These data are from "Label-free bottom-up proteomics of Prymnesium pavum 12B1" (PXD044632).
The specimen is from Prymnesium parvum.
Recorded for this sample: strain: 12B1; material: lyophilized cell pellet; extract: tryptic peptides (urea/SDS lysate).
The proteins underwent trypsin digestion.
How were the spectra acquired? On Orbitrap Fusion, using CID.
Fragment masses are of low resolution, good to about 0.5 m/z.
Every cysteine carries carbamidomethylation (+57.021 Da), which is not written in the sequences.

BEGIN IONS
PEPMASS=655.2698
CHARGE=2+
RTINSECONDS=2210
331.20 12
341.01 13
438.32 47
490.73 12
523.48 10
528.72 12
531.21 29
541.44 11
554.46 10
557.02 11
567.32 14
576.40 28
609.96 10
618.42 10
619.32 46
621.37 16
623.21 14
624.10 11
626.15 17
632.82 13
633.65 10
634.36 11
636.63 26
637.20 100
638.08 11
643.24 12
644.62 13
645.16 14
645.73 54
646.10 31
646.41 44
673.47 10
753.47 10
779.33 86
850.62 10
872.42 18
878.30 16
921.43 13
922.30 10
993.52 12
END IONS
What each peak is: 531.21 = b(6) | 576.40 = y(10)++ | 619.32 = y(5) | 646.41 = prec-H2O++ | 779.33 = y(6) | 878.30 = y(7) | 993.52 = y(8)
Top hit: GTSADVCPDMEK
Estimated probability: 0.90
Modifications: only the fixed ones; Formula: C51H84N14O22S2; Theoretical neutral mass: 1308.5326 Da; Backbone bonds with an ion: 5 of 11; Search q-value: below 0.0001; Protein: Uncharacterized protein (AB1Y20_013531, A0AB34IFT5); Location: 308-319; Organism: Prymnesium parvum; Order taken from the database: G1-T2, S3-A4, P8-K12